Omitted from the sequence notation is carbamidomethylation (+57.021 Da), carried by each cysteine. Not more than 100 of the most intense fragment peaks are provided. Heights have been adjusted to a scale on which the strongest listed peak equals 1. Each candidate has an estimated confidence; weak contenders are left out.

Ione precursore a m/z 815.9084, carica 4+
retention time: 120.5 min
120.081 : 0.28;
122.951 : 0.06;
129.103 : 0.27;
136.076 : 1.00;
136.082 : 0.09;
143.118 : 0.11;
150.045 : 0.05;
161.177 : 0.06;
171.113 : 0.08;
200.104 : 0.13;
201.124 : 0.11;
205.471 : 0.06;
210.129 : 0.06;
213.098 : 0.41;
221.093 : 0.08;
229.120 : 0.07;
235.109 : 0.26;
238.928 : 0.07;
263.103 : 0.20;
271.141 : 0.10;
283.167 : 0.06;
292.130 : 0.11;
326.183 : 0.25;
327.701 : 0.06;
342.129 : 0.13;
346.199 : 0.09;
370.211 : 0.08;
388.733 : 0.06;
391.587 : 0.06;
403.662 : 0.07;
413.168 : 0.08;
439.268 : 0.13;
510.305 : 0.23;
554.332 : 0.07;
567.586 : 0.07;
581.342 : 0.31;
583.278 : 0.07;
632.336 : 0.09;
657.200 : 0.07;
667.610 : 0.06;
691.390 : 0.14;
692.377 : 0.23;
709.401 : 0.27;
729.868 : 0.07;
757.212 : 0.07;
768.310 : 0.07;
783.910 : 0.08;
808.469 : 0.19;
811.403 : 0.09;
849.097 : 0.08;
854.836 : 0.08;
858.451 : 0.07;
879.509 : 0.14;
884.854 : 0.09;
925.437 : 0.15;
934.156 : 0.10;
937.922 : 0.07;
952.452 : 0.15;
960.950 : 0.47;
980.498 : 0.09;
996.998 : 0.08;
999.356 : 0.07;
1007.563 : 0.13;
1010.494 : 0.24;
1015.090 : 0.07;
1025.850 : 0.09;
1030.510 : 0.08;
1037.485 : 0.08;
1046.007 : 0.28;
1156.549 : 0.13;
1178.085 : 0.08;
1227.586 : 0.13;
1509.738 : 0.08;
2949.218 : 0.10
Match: DFFN(deam)GKELNKSINPDEAVAYGAAVQAAILHG, 0.90
Molecular formula: C146H222N38O47 | Calculated mass: 3259.6150 Da | Precursor error: -3.2 ppm | Cleavages seen: 15 of 30 | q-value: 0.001 | Residues the ladder does not order: D1-F2, F3-L8, N9-E16, G21-A22, H30-G31
Peak annotations: 213.098 = y2, 326.183 = y3, 439.268 = y4, 510.305 = y5, 581.342 = y6, 709.401 = y7, 808.469 = y8, 879.509 = y9, 1007.563 = y11, 263.103 = b2, 952.452 = b8, 925.437 = b16(2+), 960.950 = b17(2+), 1010.494 = b18(2+), 1046.007 = b19(2+), 692.377 = y7-17, 235.109 = a2, 811.403 = precursor-18(4+), 143.118 = int(AV-28), 171.113 = int(AV), 200.104 = int(QA), 201.124 = int(SI), 221.093 = int(YG), 271.141 = int(QAA), 292.130 = int(AYG), 342.129 = int(PDE), 370.211 = int(AAVQ), 413.168 = int(PDEA), 583.278 = int(PDEAVA), 120.081 = imm(F), 136.076 = imm(Y)

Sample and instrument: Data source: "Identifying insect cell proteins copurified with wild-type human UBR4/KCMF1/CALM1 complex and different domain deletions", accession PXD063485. The analysed material came from Trichoplusia ni. Recorded for this sample: strain: High Five cells; material: purified recombinant human UBR4/KCMF1/CALM1 complex with copurified insect proteins; extract: HisTrap affinity and size-exclusion purification. Digest: Asp-N. The spectra come from Orbitrap Exploris 480, and fragmentation was by HCD.